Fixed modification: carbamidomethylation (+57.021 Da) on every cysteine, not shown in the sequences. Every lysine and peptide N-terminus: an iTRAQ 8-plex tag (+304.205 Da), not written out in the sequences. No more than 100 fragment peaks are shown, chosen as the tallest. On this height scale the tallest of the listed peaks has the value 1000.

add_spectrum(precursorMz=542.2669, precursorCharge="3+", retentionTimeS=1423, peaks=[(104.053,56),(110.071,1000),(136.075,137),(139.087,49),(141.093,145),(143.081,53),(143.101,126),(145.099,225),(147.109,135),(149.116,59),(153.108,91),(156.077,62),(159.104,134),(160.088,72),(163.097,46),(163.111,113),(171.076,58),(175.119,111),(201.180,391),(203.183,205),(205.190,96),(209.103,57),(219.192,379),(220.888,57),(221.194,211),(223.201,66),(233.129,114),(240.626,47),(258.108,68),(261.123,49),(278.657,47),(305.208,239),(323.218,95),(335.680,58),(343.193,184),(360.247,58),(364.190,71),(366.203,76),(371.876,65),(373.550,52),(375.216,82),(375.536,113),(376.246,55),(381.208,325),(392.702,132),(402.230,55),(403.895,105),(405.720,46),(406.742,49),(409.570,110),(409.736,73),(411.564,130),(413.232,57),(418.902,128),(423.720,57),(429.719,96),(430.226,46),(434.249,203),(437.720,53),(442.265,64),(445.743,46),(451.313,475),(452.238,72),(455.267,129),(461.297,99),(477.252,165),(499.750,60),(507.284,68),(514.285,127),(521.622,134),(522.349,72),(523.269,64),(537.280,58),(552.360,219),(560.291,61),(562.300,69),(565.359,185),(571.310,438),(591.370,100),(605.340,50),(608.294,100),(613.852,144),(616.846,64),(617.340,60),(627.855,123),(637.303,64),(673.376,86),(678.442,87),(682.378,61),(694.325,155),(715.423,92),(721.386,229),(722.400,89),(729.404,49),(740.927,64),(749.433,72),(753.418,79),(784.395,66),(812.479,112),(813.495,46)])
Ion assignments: y1 (175.119) | y3(2+) (160.088) | y5 (523.269) | y7 (637.303) | y8 (694.325) | b1 (442.265) | b3(2+) (278.657) | b5(2+) (335.680) | b6(2+) (364.190) | b7 (784.395) | b7(2+) (392.702) | imm. H (110.071) | intact tag (305.208)
Proposed sequence: HGGGGGGFGGGGFGSR [very strong, 99%]
Theoretical neutral mass: 1623.7809 Da
Error: -1.3 ppm
Bond coverage: 10 of 15
Protein match: Keratin, type II cytoskeletal 2 epidermal (KRT2, P35908)
Organism: Homo sapiens

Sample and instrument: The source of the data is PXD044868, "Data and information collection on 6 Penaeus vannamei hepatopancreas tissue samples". Organism: Penaeus vannamei. Recorded for this sample: material: hepatopancreas; treatment: white spot syndrome virus infection; time: 12 h post infection. The digesting enzyme was trypsin. The data come from Q Exactive HF.